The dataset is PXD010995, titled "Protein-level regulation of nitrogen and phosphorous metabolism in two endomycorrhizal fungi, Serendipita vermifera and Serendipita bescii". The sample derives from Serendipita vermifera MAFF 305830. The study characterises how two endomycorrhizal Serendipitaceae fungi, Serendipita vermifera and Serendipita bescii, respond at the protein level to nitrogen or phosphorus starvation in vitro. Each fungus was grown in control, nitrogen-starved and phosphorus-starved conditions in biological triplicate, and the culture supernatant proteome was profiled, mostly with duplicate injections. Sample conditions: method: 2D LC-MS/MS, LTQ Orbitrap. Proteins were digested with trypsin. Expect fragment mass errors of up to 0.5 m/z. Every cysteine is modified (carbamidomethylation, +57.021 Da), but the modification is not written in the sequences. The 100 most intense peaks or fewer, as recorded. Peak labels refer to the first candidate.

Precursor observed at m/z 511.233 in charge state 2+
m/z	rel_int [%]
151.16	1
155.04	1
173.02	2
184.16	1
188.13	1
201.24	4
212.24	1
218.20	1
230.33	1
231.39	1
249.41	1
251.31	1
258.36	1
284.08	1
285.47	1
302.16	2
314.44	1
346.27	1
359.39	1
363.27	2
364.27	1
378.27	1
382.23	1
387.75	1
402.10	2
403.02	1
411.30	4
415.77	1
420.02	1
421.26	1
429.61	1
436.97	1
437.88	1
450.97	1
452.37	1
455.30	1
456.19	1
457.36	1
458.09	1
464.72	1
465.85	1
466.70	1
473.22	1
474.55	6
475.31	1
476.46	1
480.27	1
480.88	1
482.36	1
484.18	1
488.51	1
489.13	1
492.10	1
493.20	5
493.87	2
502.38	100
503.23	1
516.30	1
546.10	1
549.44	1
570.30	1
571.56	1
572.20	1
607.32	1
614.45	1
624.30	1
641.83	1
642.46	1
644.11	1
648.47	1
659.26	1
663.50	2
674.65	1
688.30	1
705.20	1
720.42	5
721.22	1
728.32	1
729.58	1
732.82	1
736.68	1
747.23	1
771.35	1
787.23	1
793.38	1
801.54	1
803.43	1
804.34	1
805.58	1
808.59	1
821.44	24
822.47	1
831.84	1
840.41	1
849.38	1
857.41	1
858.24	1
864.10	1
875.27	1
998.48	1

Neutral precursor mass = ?
1020.451 Da, the result of (m/z minus 1.00728) times 2.

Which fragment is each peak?
y6: 720.42
y7 +T: 821.44
y7^2: 411.30
b2 +AE: 201.24
precursor-H2O^2: 502.38
y6 iso1: 721.22
y7 iso1: 822.47

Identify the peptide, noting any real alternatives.
AETGNWSEK
Probability: 0.99

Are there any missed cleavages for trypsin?
No site was missed.